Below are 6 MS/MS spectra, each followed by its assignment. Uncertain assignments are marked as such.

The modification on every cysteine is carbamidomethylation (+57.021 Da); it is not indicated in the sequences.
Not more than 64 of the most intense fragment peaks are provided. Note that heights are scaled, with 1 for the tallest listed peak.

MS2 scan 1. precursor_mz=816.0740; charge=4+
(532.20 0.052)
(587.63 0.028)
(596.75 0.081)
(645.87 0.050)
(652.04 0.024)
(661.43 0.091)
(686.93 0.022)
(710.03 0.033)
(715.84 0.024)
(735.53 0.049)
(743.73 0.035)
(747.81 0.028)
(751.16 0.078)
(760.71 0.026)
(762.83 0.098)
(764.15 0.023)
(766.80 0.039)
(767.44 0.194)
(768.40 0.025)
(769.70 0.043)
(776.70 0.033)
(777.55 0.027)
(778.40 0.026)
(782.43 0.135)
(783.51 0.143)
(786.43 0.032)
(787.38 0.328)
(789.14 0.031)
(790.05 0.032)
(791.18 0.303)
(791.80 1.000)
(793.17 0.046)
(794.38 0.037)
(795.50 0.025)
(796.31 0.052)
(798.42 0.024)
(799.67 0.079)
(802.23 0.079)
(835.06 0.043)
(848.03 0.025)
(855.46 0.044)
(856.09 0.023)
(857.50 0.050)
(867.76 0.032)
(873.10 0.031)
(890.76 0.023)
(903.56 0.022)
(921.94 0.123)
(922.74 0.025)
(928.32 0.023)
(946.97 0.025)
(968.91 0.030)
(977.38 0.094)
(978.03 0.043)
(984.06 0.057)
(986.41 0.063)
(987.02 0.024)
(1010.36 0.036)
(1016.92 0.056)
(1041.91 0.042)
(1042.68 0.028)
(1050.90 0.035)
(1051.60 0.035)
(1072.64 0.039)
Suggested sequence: NVRS[Phospho]DVS[Phospho]DQEEDEES[Phospho]ERCPVSINLSK - favoured; NVRS[Phospho]DVS[Phospho]DQEEDEESERCPVSINLS[Phospho]K - outside chance; NVRS[Phospho]DVS[Phospho]DQEEDEESERCPVS[Phospho]INLSK - outside chance
Fragment assignments (first sequence):
596.75,b10-H3PO4++
661.43,y6
782.43,y19+++
783.51,b13-H3PO4++
791.80,precursor-H3PO4++++
857.50,y8
921.94,y15++
977.38,y16-H2O++ or b24-H3PO4+++

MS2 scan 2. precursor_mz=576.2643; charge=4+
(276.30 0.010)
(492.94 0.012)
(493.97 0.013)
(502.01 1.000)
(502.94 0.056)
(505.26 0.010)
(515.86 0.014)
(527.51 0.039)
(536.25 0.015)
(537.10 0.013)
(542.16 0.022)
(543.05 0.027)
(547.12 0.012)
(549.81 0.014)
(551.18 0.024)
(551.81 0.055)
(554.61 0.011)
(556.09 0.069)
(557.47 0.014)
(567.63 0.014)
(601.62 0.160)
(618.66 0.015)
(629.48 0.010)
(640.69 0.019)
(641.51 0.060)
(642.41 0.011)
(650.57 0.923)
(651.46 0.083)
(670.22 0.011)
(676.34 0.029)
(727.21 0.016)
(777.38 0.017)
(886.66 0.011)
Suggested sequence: DAEHNTVCATTVGPVGEASEEK with an M+1 precursor - probable
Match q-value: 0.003 | Order not fixed by the main ion series: D1-T10, G13-K22
Fragment assignments:
502.01,y10++
551.18,y11++
601.62,y12++
641.51,b12-H2O++
650.57,b12++

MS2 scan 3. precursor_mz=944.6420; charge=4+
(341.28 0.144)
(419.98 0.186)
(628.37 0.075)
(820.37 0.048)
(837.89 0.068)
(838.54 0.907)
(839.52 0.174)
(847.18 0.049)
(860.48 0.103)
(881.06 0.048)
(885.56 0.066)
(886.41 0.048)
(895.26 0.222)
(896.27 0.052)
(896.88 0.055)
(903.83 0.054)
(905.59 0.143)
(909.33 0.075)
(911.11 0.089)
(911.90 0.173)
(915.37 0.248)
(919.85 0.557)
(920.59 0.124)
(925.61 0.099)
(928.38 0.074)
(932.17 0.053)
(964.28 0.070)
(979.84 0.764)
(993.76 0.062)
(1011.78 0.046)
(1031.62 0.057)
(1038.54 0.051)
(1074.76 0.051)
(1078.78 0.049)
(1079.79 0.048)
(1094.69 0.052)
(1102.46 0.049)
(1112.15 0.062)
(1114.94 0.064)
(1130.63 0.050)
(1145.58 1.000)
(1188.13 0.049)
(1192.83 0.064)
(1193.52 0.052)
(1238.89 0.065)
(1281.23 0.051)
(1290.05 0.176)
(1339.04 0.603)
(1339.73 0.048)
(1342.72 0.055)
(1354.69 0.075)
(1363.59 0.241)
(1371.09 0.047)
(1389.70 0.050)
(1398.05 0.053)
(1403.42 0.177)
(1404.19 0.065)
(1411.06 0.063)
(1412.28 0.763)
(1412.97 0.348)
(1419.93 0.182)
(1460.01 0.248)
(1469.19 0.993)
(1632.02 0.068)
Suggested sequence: FTVDLDS[Phospho]DEDFS[Phospho]GLDEKDEDEDFLPLDATPPK with an M+1 precursor - uncertain; FT[Phospho]VDLDSDEDFS[Phospho]GLDEKDEDEDFLPLDATPPK with an M+1 precursor - outside chance; FT[Phospho]VDLDS[Phospho]DEDFSGLDEKDEDEDFLPLDATPPK with an M+1 precursor - outside chance
Fragment assignments (first sequence):
341.28,y3
419.98,y8++
628.37,y6
838.54,y8
839.52,y8 M+1
915.37,y16++
919.85,precursor-H3PO4++++
979.84,y17++
1102.46,b9
1290.05,b22-H3PO4++
1339.04,b22++
1342.72,y12
1363.59,b23-H3PO4++
1403.42,b23-H2O++
1412.28,b23++
1419.93,b24-H3PO4++
1460.01,b24-H2O++
1469.19,b24++
1632.02,b27++

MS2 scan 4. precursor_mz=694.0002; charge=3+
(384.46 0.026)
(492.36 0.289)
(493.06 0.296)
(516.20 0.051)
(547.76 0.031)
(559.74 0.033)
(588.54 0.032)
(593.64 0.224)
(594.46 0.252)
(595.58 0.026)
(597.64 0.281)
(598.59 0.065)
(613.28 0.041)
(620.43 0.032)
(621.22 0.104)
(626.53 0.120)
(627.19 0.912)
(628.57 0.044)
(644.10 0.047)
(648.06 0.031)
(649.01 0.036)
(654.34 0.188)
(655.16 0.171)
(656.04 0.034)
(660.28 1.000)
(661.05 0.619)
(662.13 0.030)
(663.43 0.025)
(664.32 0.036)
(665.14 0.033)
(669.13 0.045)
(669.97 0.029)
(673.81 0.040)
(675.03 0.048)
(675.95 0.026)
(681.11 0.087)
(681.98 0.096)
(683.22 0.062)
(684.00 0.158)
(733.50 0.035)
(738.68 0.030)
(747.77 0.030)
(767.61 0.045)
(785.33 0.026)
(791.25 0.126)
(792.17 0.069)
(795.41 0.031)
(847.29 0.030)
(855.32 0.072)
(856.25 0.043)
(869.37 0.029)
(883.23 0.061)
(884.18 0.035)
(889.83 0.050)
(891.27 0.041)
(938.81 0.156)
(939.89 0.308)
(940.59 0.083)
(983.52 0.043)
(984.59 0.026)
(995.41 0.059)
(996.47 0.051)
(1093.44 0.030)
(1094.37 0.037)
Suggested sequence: LSPAKS[Phospho]PSLSPS[Phospho]PPSPIEK with an M+1 precursor - outside chance; LSPAKS[Phospho]PSLS[Phospho]PSPPSPIEK with an M+1 precursor - outside chance; LSPAKS[Phospho]PSLSPSPPS[Phospho]PIEK with an M+1 precursor - outside chance; LSPAKSPS[Phospho]LSPS[Phospho]PPSPIEK with an M+1 precursor - outside chance
Fragment assignments (first sequence):
559.74,y10++
627.19,y17+++
660.28,y12++
663.43,b7-H3PO4
664.32,b6
939.89,y17++
983.52,y18++

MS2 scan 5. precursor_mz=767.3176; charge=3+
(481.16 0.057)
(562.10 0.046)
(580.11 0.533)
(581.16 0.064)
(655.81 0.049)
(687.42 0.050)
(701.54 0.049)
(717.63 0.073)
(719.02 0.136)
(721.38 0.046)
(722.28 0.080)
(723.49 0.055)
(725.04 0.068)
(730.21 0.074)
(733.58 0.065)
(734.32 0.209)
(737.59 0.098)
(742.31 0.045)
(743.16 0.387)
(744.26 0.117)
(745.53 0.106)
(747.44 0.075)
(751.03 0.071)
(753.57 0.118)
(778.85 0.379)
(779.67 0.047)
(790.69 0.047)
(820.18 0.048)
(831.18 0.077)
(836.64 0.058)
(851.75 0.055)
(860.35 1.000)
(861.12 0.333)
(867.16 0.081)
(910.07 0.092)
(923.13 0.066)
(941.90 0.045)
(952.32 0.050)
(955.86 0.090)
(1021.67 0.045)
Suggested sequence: DSDYVYPSLES[Phospho]DEDNPVFK with an M+1 precursor - uncertain; DSDYVYPS[Phospho]LESDEDNPVFK with an M+1 precursor - uncertain
Fragment assignments (first sequence):
481.16,b4
562.10,b5-H2O
580.11,b5
719.02,y6
734.32,precursor-H3PO4+++
743.16,b6
744.26,b6 M+1
778.85,y13++
790.69,b13++
860.35,y14++
910.07,y15++

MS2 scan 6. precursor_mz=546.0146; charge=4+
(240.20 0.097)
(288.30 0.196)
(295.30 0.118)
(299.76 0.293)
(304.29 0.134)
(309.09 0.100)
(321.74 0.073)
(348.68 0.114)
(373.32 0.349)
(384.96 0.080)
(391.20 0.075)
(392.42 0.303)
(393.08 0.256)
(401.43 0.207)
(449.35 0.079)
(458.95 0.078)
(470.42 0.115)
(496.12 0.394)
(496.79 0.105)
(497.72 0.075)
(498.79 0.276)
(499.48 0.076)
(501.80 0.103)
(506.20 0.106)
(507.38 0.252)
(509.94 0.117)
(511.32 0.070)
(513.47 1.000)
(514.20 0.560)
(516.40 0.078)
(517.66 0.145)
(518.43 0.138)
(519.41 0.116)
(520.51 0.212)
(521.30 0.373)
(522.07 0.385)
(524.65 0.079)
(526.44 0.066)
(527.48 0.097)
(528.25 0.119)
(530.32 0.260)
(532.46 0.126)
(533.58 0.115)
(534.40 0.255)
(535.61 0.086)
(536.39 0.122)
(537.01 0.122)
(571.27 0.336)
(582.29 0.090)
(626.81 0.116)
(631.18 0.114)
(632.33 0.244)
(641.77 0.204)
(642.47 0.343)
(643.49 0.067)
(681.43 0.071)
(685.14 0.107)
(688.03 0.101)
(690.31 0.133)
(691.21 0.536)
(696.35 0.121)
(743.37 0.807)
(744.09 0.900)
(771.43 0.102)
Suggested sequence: not identified

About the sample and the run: This sample is of Mus musculus origin. The study asks whether chitinase-like protein 3 (CHIL3), secreted by endothelial colony-forming cells, acts as a niche factor for neural stem cells. Mouse secondary neurospheres were cultured with recombinant CHIL3 or with control medium plus FGF-2 and EGF for 3 or 7 days, and their phosphoproteomes were compared by label-free nanoLC-MS/MS. The proteins had been digested by trypsin. Instrument: LTQ Orbitrap. Fragment masses are of low resolution, good to about 0.5 m/z.